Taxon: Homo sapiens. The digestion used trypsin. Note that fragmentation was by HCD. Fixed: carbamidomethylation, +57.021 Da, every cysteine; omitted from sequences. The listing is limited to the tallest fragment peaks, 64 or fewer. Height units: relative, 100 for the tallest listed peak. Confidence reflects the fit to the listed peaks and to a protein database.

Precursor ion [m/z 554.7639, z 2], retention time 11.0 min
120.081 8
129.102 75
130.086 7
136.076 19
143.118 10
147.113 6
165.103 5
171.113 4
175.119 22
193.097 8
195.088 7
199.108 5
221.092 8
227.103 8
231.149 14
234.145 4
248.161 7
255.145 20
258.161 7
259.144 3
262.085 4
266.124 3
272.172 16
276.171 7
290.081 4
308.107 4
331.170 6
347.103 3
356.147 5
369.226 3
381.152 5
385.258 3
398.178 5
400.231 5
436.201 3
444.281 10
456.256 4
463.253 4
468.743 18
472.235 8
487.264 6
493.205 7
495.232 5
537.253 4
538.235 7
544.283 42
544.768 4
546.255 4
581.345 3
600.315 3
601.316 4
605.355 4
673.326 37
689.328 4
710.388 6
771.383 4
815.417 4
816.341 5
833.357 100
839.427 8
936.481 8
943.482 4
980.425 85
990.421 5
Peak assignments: y1 = 175.12, y2 = 272.17, y3 = 400.23, y4 = 487.26, y5 = 544.28, y6 = 673.33, y7 = 833.36, y8 = 980.43, b2 = 276.17, b3 = 436.20, y2-NH3 = 255.15, b2-H2O = 258.16, b2-NH3 = 259.14, precursor-NH3²⁺ = 546.26, int CE-CO = 262.09, int CE = 290.08, int FC = 308.11, int CEG = 347.10, immonium F = 120.08
Best hit: KFCEGSQPR (99%)
PTMs: only the fixed ones; Molecular formula: C46H73N15O15S; Explained intensity: 52%; Bonds covered: 8 of 8; Protein match: Acyloxyacyl hydrolase (AOAH, P28039); Location: 247-255; Observed mass: 1107.513 Da